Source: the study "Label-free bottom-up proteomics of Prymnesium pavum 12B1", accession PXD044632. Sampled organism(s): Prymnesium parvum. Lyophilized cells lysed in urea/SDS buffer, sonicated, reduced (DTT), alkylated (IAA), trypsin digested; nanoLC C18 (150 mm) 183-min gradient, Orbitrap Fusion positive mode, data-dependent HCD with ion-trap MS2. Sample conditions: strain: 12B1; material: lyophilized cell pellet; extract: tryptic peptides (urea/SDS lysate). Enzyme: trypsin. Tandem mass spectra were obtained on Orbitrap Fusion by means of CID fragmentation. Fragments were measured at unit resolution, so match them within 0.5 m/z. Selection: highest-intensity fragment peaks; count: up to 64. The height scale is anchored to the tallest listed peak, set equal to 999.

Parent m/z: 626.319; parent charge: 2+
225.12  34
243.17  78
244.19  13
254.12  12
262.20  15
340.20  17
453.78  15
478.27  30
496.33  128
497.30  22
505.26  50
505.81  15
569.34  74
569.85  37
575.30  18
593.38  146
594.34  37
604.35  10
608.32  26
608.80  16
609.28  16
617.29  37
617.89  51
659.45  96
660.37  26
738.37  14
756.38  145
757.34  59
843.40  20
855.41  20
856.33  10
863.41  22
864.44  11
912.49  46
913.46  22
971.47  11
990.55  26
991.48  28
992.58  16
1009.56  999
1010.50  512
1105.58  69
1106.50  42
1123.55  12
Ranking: {"GGKPGVYPSFDK": "99%"}
Modifications: none
Elemental formula: C58H86N14O17
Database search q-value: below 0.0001
From protein: Chlorophyll a-b binding protein, chloroplastic (AB1Y20_000216, A0AB34K7V6)
Location: 156-167
Measured neutral mass: 1250.623 Da
Stretches of unproven order: G5-V6, P8-F10
Annotation:
225.12  34 b3-H2O
243.17  78 b3
244.19  13 unknown
254.12  12 unknown
262.20  15 y2
340.20  17 b4
453.78  15 unknown
478.27  30 unknown
496.33  128 b6 or y4
497.30  22 unknown
505.26  50 y9++
505.81  15 unknown
569.34  74 y10++
569.85  37 unknown
575.30  18 unknown
593.38  146 y5
594.34  37 y5 iso1
604.35  10 unknown
608.32  26 unknown
608.80  16 unknown
609.28  16 unknown
617.29  37 p-H2O++
617.89  51 unknown
659.45  96 b7
660.37  26 b7 iso1
738.37  14 unknown
756.38  145 y6
757.34  59 y6 iso1
843.40  20 unknown
855.41  20 unknown
856.33  10 unknown
863.41  22 unknown
864.44  11 unknown
912.49  46 y8
913.46  22 y8 iso1
971.47  11 unknown
990.55  26 b10
991.48  28 y9-H2O
992.58  16 unknown
1009.56  999 y9
1010.50  512 y9 iso1
1105.58  69 b11
1106.50  42 b11 iso1
1123.55  12 unknown